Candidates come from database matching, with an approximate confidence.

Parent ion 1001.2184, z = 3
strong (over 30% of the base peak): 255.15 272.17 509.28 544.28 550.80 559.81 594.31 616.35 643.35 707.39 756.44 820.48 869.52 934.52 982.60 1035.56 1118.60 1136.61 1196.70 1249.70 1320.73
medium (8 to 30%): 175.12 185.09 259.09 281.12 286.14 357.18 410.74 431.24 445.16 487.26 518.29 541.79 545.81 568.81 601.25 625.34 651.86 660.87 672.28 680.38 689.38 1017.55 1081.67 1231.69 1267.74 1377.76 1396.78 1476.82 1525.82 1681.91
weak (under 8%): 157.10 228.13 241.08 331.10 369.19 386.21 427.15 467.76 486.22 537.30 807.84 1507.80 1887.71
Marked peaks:
175.12: y1 +R
272.17: y2 +P
386.21: y3 +N
487.26: y4 +T
544.28: y5 +G
643.35: y6 +V
756.44: y7 +L
869.52: y8 +L
982.60: y9 +L
1081.67: y10 +V
1196.70: y11 +D
1267.74: y12 +A
1396.78: y13 +E
1525.82: y14 +E
1681.91: y16 +GV
431.24: b2 +[TMT6plex]-SN
594.31: b3 +Y
707.39: b4 +L
820.48: b5 +L
934.52: b6 +N
1035.56: b7 +T
1136.61: b8 +T
1249.70: b9 +I
1320.73: b10 +A
1377.76: b11 +G
1476.82: b12 +V
255.15: y2-NH3
369.19: y3-NH3
625.34: y6-H2O
1507.80: y14-H2O
689.38: b4-H2O
1017.55: b7-H2O
1118.60: b8-H2O
1231.69: b9-H2O
157.10: internal GV
228.13: internal LN
241.08: internal EE-H2O
259.09: internal EE
286.14: internal GVE
357.18: internal AGVE
445.16: internal EEAD
Top hit: [TMT6plex]-SNYLLNTTIAGVEEADVLLLVGTNPR
Confidence in the match: near certain, 99%
Alternative assignments: n/a
Mods: a TMT 6/10/11-plex tag on the N-terminus
Monoisotopic mass: 3000.6335 Da
Precursor mass error: -0.0 ppm
Share of listed intensity explained: 72%
Backbone bonds with an ion: 24 of 25
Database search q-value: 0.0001
Protein: NADH-ubiquinone oxidoreductase 75 kDa subunit, mitochondrial (NDUFS1, A0ABI7ZB33)
Residues: 347-372
Residues the ladder does not order: S1-N2

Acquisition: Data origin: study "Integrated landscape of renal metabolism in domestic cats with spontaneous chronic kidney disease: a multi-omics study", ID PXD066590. Sampled organism(s): Felis catus. Recorded for this sample: material: kidney medulla. Proteins were proteolysed with trypsin. Data acquired on Orbitrap Fusion Lumos.